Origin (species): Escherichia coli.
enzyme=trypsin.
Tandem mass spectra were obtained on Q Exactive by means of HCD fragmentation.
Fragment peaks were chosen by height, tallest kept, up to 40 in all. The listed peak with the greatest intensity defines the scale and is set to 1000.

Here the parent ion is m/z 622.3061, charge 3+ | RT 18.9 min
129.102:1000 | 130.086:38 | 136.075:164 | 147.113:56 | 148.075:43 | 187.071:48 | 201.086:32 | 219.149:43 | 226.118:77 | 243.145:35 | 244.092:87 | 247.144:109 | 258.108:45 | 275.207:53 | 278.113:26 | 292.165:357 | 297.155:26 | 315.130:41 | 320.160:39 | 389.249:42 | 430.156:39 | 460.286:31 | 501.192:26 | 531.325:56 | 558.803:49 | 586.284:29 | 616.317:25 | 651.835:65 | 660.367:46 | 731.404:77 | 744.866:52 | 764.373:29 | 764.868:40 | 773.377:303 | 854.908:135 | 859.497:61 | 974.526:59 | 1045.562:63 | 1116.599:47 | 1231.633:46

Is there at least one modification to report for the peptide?
Yes, the peptide carries carbamidomethylation on the N-terminus.

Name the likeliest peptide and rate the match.
- [Carbamidomethyl]-VYGGEADAADKAEAANKK | 0.85

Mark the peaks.
147.113 = y1+, 275.207 = y2+, 389.249 = y3+, 460.286 = y4+, 531.325 = y5+, 660.367 = y6+, 731.404 = y7+, 859.497 = y8+, 974.526 = y9+, 1045.562 = y10+, 1116.599 = y11+, 558.803 = y11++, 1231.633 = y12+, 616.317 = y12++, 651.835 = y13++, 744.866 = y15++, 773.377 = y16++, 854.908 = y17++, 320.160 = b2+, 130.086 = y1-NH3+, 764.373 = y16-H2O++, 764.868 = y16-NH3++, 129.102 = a1+, 292.165 = a2+, 187.071 = int(GE), 201.086 = int(EA), 243.145 = int(NK), 244.092 = int(GGE), 258.108 = int(GEA), 278.113 = int(YGG), 315.130 = int(GGEA), 136.075 = immonium Y